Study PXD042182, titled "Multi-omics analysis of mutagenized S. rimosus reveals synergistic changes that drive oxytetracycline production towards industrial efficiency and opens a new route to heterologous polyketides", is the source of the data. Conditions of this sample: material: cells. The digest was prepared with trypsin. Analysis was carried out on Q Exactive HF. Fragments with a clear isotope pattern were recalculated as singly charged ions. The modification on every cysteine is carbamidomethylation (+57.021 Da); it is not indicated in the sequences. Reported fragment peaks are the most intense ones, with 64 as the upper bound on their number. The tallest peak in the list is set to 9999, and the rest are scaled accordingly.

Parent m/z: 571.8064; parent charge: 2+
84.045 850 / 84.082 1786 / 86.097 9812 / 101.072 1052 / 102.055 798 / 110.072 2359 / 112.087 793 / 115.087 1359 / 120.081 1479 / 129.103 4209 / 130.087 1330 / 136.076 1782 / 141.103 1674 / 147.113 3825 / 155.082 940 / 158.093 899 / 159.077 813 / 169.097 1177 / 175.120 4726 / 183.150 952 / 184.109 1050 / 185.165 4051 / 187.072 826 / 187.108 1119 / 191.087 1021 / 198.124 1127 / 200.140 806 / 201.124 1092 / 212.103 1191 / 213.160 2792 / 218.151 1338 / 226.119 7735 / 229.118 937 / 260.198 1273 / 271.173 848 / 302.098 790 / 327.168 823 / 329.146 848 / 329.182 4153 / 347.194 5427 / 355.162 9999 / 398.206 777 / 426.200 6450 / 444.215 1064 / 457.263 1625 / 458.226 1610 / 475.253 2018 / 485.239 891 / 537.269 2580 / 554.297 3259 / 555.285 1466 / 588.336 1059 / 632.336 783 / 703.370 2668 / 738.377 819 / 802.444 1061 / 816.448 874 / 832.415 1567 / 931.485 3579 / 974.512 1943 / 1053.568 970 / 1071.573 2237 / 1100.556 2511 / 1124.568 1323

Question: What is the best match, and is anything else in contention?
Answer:
#1 APGTLDGGDVLK (prob. 99%)

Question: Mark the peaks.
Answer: 84.082 = imm. K-NH3, 86.097 = imm. L/I, 129.103 = y1-H2O, 130.087 = y1-NH3, 141.103 = a2, 147.113 = y1, 169.097 = b2, 198.124 = a3, 226.119 = b3, 260.198 = y2, 327.168 = b4, 329.146 = internal GGDV, 457.263 = y4-NH3, 537.269 = b6-H2O, 555.285 = b6, 588.336 = y6, 703.370 = y7, 816.448 = y8, 974.512 = y10, 1053.568 = y11-H2O, 1071.573 = y11

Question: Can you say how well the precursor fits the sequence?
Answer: The error is +0.3 ppm, given a calculated m/z of 571.8062.